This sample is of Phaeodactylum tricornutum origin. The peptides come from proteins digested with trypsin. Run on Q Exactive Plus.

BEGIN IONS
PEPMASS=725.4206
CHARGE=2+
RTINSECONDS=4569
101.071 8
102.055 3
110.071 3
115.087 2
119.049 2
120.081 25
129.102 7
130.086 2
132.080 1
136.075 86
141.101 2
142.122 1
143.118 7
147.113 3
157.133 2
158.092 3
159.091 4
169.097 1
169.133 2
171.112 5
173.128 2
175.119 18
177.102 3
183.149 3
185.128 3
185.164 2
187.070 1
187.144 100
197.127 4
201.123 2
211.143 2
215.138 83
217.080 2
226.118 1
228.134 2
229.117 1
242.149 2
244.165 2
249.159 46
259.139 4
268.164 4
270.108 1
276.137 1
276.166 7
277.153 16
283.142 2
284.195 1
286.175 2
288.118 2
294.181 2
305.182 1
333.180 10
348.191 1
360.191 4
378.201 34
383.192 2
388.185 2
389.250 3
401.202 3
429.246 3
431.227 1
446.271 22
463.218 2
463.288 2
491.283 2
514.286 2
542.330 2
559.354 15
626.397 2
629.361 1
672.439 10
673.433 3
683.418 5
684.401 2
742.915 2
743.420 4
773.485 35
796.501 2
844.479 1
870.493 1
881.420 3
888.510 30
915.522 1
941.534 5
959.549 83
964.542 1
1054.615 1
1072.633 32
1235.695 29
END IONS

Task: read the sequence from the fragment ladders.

The uncharged mass of the precursor at m/z 725.4206 (2+) is 1448.827 Da.

The y series goes from the C-terminus, and its starting value is water plus a proton (19.018):
y1 175.119: +156.101 = R
y2 276.166: +101.047 = T
y3 389.250: +113.084 = L/I
y4 446.271: +57.021 = G
y5 559.354: +113.083 = L/I
y6 672.439: +113.085 = L/I
y7 773.485: +101.046 = T
y8 888.510: +115.025 = D
y9 959.549: +71.039 = A
y10 1072.633: +113.084 = L/I
y11 1235.695: +163.062 = Y
Subtracting the last y ion from MH+: 214.14 = a gap consistent with L/I + T

From the N-terminus, the b series, with one proton (1.007) as its origin:
b2 215.138: +214.131 = a gap consistent with L/I + T
b3 378.201: +163.063 = Y
b4 491.283: +113.082 = L/I

These singly charged ions give only part of the sequence: [gap 214.131]YLADTLLGLTR. Mass does not tell L from I, so L stands for either.

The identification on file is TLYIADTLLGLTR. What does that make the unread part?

The gap of 214.131 is TL, calculated 214.132.
Its calculated mass is 1448.824 Da, and the precursor gives 1448.827.

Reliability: confident, 99%
Labelled peaks: 136.08 = immonium Y; 143.12 = internal-LG-CO; 157.13 = internal-IA-CO; 158.09 = y1-NH3; 171.11 = internal-LG; 175.12 = y1; 185.13 = internal-IA; 187.07 = internal-AD; 187.14 = a2; 197.13 = b2-H2O; 215.14 = b2; 217.08 = internal-DT; 249.16 = internal-LY-CO; 259.14 = y2-NH3; 270.11 = internal-ADT-H2O; 276.17 = y2; 277.15 = internal-LY; 284.20 = internal-LLG; 288.12 = internal-ADT; 348.19 = internal-YIA; 360.19 = b3-H2O; 378.20 = b3; 389.25 = y3; 401.20 = internal-IADT; 429.25 = y4-NH3; 446.27 = y4; 463.22 = internal-YIAD; 463.29 = a4; 491.28 = b4; 542.33 = y5-NH3; 559.35 = y5; 672.44 = y6; 773.49 = y7; 870.49 = y8-H2O; 888.51 = y8; 941.53 = y9-H2O; 959.55 = y9; 1054.62 = y10-H2O; 1072.63 = y10; 1235.70 = y11